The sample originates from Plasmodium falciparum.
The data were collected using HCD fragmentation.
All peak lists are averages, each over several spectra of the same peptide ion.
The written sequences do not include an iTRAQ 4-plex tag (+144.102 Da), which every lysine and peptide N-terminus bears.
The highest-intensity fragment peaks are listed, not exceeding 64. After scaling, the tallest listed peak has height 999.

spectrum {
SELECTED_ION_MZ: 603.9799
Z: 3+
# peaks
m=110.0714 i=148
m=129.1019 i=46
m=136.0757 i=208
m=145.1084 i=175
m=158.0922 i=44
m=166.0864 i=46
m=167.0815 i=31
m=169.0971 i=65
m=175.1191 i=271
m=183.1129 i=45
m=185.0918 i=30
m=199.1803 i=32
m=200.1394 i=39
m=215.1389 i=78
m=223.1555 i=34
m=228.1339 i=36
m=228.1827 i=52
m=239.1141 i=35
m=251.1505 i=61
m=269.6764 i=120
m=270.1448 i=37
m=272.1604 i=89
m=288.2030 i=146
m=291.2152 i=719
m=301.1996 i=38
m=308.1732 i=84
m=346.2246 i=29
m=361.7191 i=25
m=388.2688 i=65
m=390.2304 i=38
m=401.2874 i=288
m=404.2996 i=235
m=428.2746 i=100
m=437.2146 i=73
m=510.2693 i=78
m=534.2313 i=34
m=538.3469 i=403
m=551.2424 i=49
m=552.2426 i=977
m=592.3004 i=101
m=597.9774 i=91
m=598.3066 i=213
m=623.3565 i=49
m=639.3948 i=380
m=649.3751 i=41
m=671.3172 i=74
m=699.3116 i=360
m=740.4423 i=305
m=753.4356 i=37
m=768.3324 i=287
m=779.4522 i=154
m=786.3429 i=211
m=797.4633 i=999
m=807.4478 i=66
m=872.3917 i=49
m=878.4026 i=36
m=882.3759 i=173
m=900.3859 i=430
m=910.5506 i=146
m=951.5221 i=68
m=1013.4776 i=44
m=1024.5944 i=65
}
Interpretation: YEDFSNLGTTHLLR
Assignment confidence: 99%
Modifications: only the fixed ones
Formula: C78[13C]3H124N21[15N]O25
Order not fixed by the main ion series: none
Ion assignments: 797.4633 y7; 552.2426 b3; 900.3859 b6; 538.3469 y4; 639.3948 y5; 699.3116 b4; 740.4423 y6; 401.2874 y3; 768.3324 b5-H2O; 175.1191 y1; 598.3066 p-NH3+++; 786.3429 b5; 136.0757 Imm-Y; 145.1084 intact tag; 882.3759 b6-H2O; 779.4522 y7-H2O; 110.0714 Imm-H; 288.2030 y2; 910.5506 y8; 269.6764 y4++; 597.9774 p-H2O+++; 272.1604 LGT internal; 308.1732 b1; 671.3172 a4; 437.2146 b2; 1024.5944 y9; 251.1505 HL internal; 872.3917 a6; 158.0922 y1-NH3; 1013.4776 b7; 200.1394 NL-CO internal; 390.2304 y7-H2O++; 228.1339 NL internal; 239.1141 TH internal; 223.1555 HL-CO internal; 534.2313 b3-H2O; 361.7191 y6-H2O++